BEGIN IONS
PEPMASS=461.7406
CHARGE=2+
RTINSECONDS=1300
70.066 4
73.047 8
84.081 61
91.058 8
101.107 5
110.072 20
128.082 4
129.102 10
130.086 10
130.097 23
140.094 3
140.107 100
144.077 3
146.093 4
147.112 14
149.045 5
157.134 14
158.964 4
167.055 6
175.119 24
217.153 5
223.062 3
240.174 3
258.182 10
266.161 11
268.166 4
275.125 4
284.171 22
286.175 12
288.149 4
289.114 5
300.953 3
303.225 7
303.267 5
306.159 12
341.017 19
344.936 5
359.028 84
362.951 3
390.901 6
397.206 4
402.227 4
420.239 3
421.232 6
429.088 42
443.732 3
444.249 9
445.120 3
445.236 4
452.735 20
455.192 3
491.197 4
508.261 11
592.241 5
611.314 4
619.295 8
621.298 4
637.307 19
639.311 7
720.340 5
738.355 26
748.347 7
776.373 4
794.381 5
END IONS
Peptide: K[+56.0262]TESHHK
How sure: probable
Close rivals: [+56.0262]-KTESHHK (unlikely)
Modifications: propionylation on K1; Elemental formula: C39H63N13O13; Mass error: -0.2 ppm; Backbone bonds with an ion: 6 of 6; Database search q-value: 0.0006; Precursor neutral mass: 921.467 Da; Residues whose order the peaks leave open: none
Fragment matches (first sequence): 147.112 (y1), 284.171 (y2), 421.232 (y3), 508.261 (y4), 637.307 (y5), 738.355 (y6), 286.175 (b2), 639.311 (b5), 776.373 (b6), 129.102 (y1-H2O), 130.086 (y1-NH3), 266.161 (y2-H2O), 619.295 (y5-H2O), 720.340 (y6-H2O), 268.166 (b2-H2O), 397.206 (b3-H2O), 621.298 (b5-H2O), 157.134 (a1), 258.182 (a2), 611.314 (a5), 452.735 (prec-H2O^2+), 455.192 (int(TESH)), 491.197 (int(ESHH)), 84.081 (K-NH3 immonium), 101.107 (K immonium), 110.072 (H immonium)

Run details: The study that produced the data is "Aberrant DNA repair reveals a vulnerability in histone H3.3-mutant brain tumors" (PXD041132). Sample origin: Homo sapiens. Recorded for this sample: run type: blank. The proteins underwent trypsin digestion. Mass spectrometer: Q Exactive HF. Fragmentation method: HCD.